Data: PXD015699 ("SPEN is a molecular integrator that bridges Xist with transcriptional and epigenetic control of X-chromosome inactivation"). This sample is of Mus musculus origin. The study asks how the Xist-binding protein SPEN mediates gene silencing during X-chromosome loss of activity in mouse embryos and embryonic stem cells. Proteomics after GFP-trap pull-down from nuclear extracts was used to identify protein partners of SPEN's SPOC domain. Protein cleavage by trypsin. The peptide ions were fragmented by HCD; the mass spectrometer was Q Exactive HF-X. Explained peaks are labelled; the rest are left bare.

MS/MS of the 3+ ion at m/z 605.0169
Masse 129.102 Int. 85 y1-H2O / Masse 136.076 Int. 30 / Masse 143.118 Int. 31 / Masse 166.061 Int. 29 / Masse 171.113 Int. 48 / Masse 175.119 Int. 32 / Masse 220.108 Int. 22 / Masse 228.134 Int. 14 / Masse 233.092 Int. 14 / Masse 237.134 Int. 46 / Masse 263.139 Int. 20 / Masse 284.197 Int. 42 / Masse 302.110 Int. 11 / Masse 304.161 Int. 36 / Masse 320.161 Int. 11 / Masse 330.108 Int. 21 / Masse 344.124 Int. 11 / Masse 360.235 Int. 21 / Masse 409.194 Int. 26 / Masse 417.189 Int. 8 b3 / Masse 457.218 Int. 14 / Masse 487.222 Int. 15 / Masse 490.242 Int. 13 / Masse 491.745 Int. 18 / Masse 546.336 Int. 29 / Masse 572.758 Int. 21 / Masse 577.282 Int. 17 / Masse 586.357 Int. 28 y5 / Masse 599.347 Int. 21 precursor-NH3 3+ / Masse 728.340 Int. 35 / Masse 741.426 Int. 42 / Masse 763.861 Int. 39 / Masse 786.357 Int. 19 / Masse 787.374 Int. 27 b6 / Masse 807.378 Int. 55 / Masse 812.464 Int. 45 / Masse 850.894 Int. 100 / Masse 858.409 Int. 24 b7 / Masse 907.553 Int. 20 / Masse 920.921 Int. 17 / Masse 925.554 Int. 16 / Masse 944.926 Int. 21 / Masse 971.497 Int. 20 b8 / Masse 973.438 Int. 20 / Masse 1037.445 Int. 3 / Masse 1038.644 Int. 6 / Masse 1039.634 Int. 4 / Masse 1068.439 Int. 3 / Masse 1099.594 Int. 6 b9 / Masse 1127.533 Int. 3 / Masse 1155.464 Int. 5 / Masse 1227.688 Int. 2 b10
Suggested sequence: RMEIQEAIKKPLTQK (prob. 0.90)
Chemical formula: C79H141N23O23S
Calculated monoisotopic mass: 1812.0291 Da
Mass error: -0.1 ppm
Backbone bonds with an ion: 6 of 14
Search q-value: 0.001
Source protein: SWI/SNF-related matrix-associated actin-dependent regulator of chromatin subfamily D member 2 (Smarcd2, Q99JR8)
Position in protein: 177-191
Species: Mus musculus
Measured neutral mass: 1812.029 Da
Stretches of unproven order: R1-E3, I4-E6, P11-K15